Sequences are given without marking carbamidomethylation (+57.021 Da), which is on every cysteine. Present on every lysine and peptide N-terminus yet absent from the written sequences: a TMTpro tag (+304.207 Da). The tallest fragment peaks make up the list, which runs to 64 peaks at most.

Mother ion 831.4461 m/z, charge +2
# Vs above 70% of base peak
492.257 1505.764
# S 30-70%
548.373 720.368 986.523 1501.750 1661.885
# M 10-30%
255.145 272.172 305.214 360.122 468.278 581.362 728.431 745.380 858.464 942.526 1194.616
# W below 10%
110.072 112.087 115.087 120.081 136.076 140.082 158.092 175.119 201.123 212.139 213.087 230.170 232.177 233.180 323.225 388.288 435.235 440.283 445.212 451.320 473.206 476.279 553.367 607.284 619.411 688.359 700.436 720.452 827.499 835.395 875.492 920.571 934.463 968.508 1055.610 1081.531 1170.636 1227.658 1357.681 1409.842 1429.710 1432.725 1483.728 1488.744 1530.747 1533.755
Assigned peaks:
y1 +R	175.119
y2 +P	272.172
y3 +Y	435.235
y4 +G	492.257
y5 +D	607.284
y6 +I	720.368
y7 +D	835.395
y8 +V	934.463
y9 +F	1081.531
y10 +I	1194.616
b1 +Y	468.278
b2 +I	581.362
b3 +F	728.431
b4 +V	827.499
b5 +D	942.526
b6 +I	1055.610
b7 +D	1170.636
b8 +G	1227.658
y1-NH3	158.092
y2-NH3	255.145
a1	440.283
a2	553.367
a3	700.436
parent	1661.885
imm. R-NH3	112.087
imm. F	120.081
imm. Y	136.076
tag ion	305.214
Putative peptide: YIFVDIDGYPR, very strong
Formula: C73[13C]7H117N15[15N]2O21
Calculated mass: 1660.8785 Da
Precursor mass error: -0.5 ppm
Share of listed intensity explained: 53%
Backbone bonds with an ion: 10 of 10
Source protein: Mitochondrial import inner membrane translocase subunit Tim21 (TIMM21, A0A9F2R779)
Residues: 224-234
Taxon: Python bivittatus
Precursor neutral mass: 1660.878 Da

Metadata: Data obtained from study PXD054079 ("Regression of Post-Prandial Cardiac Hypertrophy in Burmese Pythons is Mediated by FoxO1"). The sample under study is from Python bivittatus. Experimental condition: material: heart ventricle tissue; mixed: pooled feeding timepoints (TMT multiplex). The protease here was trypsin. Acquired on Q Exactive HF-X. Processing: isotope clusters collapsed and converted to charge 1; other peaks left as measured.